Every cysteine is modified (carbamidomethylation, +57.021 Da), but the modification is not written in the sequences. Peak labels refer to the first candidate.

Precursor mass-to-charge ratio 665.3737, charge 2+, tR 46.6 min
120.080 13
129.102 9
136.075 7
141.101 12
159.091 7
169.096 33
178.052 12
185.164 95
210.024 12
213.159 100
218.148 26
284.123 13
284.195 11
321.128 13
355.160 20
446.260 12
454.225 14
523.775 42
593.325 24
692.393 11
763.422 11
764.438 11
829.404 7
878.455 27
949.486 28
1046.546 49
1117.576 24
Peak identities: 218.148: y2+ +AK, 446.260: y4+ +LD, 593.325: y5+ +F, 692.393: y6+ +V, 763.422: y7+ +A, 878.455: y8+ +D, 949.486: y9+ +A, 1046.546: y10+ +P, 523.775: y10++, 1117.576: y11+ +A, 213.159: b2+ +LV, 284.195: b3+ +A, 129.102: y1-H2O+, 185.164: a2+, 141.101: int. AP-CO, 169.096: int. AP, 284.123: int. PAD, 355.160: int. APAD, 454.225: int. PADAV, 120.080: Imm-F
Best candidate: LVAPADAVFLDAK - 0.99
Precursor mass error: -0.9 ppm; Cleavages seen: 9 of 12; From protein: Ribosome-binding ATPase YchF (ychF, A0A9R0P5J1); Organism: Amycolatopsis mediterranei; Order not shown by the fragments: L1-V2, L10-D11, A12-K13

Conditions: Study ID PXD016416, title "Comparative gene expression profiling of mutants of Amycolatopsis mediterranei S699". Sample: Amycolatopsis mediterranei S699. Conditions of this sample: material: cells. Digestion of the proteins employed trypsin. MS used: Q Exactive.